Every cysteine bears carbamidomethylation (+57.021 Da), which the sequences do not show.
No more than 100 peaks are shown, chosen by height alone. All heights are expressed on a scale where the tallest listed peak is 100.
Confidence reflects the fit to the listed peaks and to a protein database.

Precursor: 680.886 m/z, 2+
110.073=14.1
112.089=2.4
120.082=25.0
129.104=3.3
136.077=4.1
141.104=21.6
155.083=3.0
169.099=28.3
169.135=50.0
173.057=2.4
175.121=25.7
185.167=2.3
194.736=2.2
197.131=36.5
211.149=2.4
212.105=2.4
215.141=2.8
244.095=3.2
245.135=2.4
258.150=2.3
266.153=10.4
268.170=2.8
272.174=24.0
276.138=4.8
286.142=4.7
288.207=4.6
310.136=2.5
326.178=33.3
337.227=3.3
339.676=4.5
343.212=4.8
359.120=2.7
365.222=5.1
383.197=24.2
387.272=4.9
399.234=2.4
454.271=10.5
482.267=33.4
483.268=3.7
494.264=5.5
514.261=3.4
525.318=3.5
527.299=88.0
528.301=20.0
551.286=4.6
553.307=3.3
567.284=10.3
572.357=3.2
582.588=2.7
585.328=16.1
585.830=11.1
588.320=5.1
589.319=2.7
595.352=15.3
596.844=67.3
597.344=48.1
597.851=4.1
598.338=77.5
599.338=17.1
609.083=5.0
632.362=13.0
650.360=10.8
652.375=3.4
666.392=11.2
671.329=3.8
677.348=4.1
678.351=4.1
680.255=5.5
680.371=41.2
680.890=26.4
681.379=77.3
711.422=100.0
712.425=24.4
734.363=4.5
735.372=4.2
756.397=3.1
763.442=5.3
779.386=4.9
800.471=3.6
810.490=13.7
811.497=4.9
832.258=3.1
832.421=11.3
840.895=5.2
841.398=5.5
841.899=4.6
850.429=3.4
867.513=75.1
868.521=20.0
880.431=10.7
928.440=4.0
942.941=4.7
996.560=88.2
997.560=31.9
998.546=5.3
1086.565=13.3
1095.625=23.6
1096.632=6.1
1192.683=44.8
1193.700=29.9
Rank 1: PAPVEGVLAPSPAR (99%)
Explained intensity: 68%; Cleavages seen: 11 of 13; Protein: Autoimmune regulator (AIRE, O43918); Protein positions: 481-494; Taxon: Homo sapiens; Order not fixed by the main ion series: P10-S11, P12-A13
Labelled peaks: 112.089 imm(R-NH3) | 141.104 a2 | 169.099 b2 | 169.135 internal-PV-CO | 175.121 y1 | 197.131 internal-PV | 266.153 b3 | 268.170 internal-APV | 286.142 internal-VEG | 337.227 a4 | 343.212 y3 | 365.222 b4 | 383.197 internal-PVEG | 482.267 internal-PVEGV | 483.268 internal-PVEGV 13C | 494.264 b5 | 527.299 y5 | 528.301 y5 13C | 551.286 b6 | 595.352 internal-PVEGVL | 596.844 y12 2+ | 597.344 y12 2+ 13C | 597.851 y12 2+ 13C2 | 598.338 y6 | 599.338 y6 13C | 632.362 y13 2+ | 650.360 b7 | 680.890 p 2+ | 711.422 y7 | 712.425 y7 13C | 763.442 b8 | 810.490 y8 | 811.497 y8 13C | 867.513 y9 | 868.521 y9 13C | 996.560 y10 | 997.560 y10 13C | 1095.625 y11 | 1096.632 y11 13C | 1192.683 y12

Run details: The sample was sourced from Homo sapiens. Which fragmentation method? HCD.